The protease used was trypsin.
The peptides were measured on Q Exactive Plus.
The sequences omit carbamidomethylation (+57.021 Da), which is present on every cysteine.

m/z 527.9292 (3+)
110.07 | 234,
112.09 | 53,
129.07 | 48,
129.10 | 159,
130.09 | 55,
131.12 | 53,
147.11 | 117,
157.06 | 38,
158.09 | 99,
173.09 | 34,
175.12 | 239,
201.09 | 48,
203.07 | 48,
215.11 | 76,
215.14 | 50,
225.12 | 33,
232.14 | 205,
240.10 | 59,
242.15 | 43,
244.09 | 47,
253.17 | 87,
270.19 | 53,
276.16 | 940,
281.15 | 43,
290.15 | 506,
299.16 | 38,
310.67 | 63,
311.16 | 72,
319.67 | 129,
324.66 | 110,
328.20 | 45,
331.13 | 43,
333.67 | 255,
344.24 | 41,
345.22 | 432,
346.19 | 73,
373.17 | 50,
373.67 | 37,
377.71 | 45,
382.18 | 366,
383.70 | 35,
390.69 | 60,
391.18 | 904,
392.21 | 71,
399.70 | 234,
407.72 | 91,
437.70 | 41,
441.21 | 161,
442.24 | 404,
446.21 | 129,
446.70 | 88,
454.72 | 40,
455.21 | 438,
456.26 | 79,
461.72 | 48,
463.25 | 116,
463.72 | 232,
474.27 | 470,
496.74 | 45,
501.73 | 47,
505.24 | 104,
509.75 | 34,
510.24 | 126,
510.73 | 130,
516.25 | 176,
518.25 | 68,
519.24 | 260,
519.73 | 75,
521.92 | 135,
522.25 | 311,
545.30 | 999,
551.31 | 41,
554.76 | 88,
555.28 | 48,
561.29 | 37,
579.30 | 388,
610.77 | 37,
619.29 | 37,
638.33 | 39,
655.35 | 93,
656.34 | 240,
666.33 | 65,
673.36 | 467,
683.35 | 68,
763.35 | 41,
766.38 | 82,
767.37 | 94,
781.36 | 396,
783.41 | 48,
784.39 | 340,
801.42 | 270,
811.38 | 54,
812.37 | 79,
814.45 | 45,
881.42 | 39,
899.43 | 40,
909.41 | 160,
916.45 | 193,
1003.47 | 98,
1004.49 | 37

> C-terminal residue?
R = arginine.

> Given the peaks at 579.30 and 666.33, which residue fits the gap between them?
The step is 87.03; serine (S) has residue mass 87.03 and matches it.

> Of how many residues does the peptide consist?
Number of residues: 14.

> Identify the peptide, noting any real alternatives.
{"LRGDHSDQQAELGR": "99%"}

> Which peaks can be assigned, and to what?
110.07 immonium H; 112.09 immonium R-NH3; 158.09 y1-NH3; 173.09 int. AE-CO; 175.12 y1; 201.09 int. AE; 203.07 int. SD; 215.11 y2-NH3; 232.14 y2; 244.09 int. DQ; 253.17 b2-NH3; 270.19 b2; 281.15 b5-H2O++; 290.15 b5++; 324.66 b6-H2O++; 328.20 y3-NH3; 331.13 int. SDQ; 333.67 b6++; 345.22 y3; 382.18 b7-H2O++; 391.18 b7++; 392.21 y7-H2O++; 442.24 b4; 446.21 b8-H2O++; 446.70 b8-NH3++; 455.21 b8++; 474.27 y4; 510.73 b9-NH3++; 519.24 b9++; 521.92 prec-H2O+++; 522.25 prec-NH3+++; 545.30 y5; 551.31 a5; 554.76 b10++; 561.29 b5-H2O; 579.30 b5; 610.77 b11-NH3++; 619.29 b11++; 638.33 a6; 655.35 y6-H2O; 656.34 y6-NH3; 666.33 b6; 673.36 y6; 763.35 b7-H2O; 781.36 b7; 783.41 y7-H2O; 784.39 y7-NH3; 801.42 y7; 881.42 a8; 909.41 b8; 916.45 y8; 1003.47 y9